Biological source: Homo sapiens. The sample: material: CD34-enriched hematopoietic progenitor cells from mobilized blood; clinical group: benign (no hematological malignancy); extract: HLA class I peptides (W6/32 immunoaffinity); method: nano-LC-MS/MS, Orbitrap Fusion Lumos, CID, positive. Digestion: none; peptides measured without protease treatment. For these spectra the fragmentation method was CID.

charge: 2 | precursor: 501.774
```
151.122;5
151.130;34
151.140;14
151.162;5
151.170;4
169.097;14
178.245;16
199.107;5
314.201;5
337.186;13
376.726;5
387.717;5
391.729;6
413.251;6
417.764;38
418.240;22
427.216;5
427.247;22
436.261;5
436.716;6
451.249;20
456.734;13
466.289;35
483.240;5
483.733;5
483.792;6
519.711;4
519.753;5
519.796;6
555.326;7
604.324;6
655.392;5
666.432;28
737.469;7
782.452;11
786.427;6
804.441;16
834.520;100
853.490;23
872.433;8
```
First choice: TPSIRNLAM - 0.99
Modified residues: none; Elemental formula: C42H75N13O13S; Explained intensity: 26%; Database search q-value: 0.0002; Source protein: E3 ubiquitin-protein ligase SIAH2 (SIAH2, O43255); Measured neutral mass: 1001.533 Da
Identified fragments: 199.11 = b2+ | 391.73 = b7++ | 418.24 = b8-H2O++ | 427.25 = b8++ | 451.25 = y8++ | 555.33 = b5+ | 604.32 = y5+ | 782.45 = b7+ | 786.43 = y7-H2O+ | 804.44 = y7+ | 853.49 = b8+